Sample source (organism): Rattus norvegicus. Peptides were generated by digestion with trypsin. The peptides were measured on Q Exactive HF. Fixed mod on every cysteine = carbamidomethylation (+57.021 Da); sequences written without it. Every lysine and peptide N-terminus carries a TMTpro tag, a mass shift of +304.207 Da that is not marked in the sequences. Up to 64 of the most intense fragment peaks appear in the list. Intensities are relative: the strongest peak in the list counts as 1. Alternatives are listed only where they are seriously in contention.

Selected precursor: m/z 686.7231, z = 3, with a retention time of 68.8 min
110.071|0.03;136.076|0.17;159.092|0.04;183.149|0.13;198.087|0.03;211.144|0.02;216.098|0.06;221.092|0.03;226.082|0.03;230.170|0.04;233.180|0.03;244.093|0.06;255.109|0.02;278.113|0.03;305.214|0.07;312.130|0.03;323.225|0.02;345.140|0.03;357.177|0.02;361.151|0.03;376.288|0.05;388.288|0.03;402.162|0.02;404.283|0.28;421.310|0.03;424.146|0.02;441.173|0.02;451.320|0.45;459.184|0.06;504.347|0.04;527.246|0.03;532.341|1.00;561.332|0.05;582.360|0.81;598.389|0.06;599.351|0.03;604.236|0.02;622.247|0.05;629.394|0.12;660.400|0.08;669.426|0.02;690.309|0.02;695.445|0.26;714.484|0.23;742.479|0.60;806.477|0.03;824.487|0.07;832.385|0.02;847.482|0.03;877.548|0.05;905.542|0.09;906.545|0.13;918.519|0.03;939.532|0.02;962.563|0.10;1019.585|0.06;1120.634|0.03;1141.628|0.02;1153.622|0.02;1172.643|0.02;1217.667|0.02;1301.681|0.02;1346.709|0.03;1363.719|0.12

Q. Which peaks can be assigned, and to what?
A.
* 451.320 = y1 +K
* 582.360 = y2 +M
* 695.445 = y3 +I
* 824.487 = y4 +E
* 1153.622 = y8
* 404.283 = b1 +V
* 532.341 = b2 +Q
* 629.394 = b3 +P
* 742.479 = b4 +I
* 905.542 = b5 +Y
* 962.563 = b6 +G
* 1019.585 = b7 +G
* 1120.634 = b8 +T
* 1363.719 = b10 +NE
* 806.477 = y4-H2O
* 376.288 = a1
* 504.347 = a2
* 714.484 = a4
* 877.548 = a5
* 183.149 = int(PI-CO)
* 198.087 = int(TN-H2O)
* 211.144 = int(PI)
* 216.098 = int(TN)
* 221.092 = int(YG)
* 226.082 = int(NE-H2O)
* 244.093 = int(NE)
* 278.113 = int(YGG)
* 345.140 = int(TNE)
* 357.177 = int(NEI)
* 402.162 = int(GTNE)
* 136.076 = immonium Y
* 305.214 = whole tag

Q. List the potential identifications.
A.
1. VQPIYGGTNEIMK: 0.99

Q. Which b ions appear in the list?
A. b1, b2, b3, b4, b5, b6, b7, b8 and b10.

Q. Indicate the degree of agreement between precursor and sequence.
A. Expected m/z 686.7232; deviation -0.1 ppm.

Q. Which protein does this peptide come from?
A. Long-chain specific acyl-CoA dehydrogenase, mitochondrial (Acadl, P15650), residues 407 to 419.

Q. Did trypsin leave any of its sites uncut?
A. No.